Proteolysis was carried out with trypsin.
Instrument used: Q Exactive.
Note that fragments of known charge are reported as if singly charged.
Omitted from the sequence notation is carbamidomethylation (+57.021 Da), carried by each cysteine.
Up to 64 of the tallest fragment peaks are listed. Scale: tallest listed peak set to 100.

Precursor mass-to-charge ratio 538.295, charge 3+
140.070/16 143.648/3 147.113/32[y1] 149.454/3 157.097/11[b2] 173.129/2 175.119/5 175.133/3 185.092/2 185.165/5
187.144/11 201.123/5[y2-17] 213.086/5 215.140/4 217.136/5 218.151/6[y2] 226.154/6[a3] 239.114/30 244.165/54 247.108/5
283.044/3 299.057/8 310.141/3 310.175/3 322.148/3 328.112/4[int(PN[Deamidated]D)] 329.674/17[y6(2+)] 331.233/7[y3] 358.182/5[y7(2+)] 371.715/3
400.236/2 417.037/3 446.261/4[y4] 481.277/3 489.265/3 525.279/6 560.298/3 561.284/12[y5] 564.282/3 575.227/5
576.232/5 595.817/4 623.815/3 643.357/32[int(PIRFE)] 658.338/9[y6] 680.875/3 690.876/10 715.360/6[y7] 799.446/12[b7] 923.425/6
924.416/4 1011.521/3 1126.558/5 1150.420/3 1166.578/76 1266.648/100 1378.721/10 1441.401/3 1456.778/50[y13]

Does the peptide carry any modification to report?
Yes, specifically deamidation on N11.

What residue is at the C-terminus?
Lysine (K).

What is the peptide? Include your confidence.
GVPIRFEVGPN[Deamidated]DLAK
Match confidence: confident
Could also be: none in contention

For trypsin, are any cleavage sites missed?
Cleavage did not occur after R5; the total is 1.

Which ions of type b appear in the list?
b2 and b7.

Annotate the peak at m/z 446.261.
That's y4 at m/z 446.261, in other words the last 4 residues (DLAK), charge 1+.

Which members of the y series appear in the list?
y1, y2, y3, y4, y5, y6, y7 and y13.